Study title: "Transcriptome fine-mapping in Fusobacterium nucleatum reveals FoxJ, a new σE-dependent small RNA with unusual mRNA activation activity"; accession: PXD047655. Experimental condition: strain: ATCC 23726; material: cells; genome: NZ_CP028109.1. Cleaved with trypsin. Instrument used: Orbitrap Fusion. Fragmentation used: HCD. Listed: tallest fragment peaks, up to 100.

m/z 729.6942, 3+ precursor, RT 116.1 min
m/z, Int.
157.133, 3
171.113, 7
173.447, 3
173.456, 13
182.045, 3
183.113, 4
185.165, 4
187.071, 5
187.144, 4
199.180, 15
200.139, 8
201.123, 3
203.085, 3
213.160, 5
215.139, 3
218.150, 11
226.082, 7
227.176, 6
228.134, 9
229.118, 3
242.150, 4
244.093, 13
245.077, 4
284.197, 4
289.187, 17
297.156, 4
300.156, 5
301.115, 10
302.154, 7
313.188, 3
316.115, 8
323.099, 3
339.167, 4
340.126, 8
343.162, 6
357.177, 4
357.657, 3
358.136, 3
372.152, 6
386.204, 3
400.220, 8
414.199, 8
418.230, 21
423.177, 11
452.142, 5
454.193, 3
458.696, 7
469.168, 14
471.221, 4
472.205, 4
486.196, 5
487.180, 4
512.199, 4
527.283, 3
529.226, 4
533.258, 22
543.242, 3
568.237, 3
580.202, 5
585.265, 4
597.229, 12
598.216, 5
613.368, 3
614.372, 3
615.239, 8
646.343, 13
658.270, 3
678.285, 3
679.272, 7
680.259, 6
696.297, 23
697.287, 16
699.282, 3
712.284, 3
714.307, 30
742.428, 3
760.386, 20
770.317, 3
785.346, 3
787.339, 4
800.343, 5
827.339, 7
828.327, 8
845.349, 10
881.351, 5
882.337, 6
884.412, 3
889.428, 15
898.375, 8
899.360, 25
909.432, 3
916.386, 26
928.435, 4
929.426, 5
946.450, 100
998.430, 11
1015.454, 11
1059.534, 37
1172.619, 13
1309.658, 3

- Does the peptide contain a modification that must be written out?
  No modification to report.

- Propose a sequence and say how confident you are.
  ENNEQVMAVLIGENLDEAAK (prob. 99%)

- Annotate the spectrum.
  y2 218.150
y3 289.187
y4 418.230
y5 533.258
y6 646.343
y7 760.386
y8 889.428
y9 946.450
y10 1059.534
y11 1172.619
b2 244.093
b3 358.136
b4 487.180
b5 615.239
b6 714.307
b7 845.349
b8 916.386
b9 1015.454
y2-H2O 200.139
y2-NH3 201.123
y4-H2O 400.220
y9-H2O 928.435
y9-NH3 929.426
b2-H2O 226.082
b3-H2O 340.126
b4-H2O 469.168
b5-H2O 597.229
b5-NH3 598.216
b6-H2O 696.297
b6-NH3 697.287
b7-H2O 827.339
b7-NH3 828.327
b8-H2O 898.375
b8-NH3 899.360
b9-NH3 998.430
internal AV 171.113
internal VL-CO 185.165
internal GE 187.071
internal LI-CO 199.180
internal MA 203.085
internal VL 213.160
internal LI 227.176
internal QV 228.134
internal LD 229.118
internal DE 245.077
internal AVL 284.197
internal IGE 300.156
internal GEN 301.115
internal VMA 302.154
internal DEA 316.115
internal EQV-H2O 339.167
internal NLD 343.162
internal EQV 357.177
internal NEQ 372.152
internal IGEN 414.199
internal NEQV 471.221
internal ENLD 472.205
internal NNEQ 486.196

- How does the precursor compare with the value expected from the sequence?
  The m/z calculates to 729.6914, so the error is +3.8 ppm.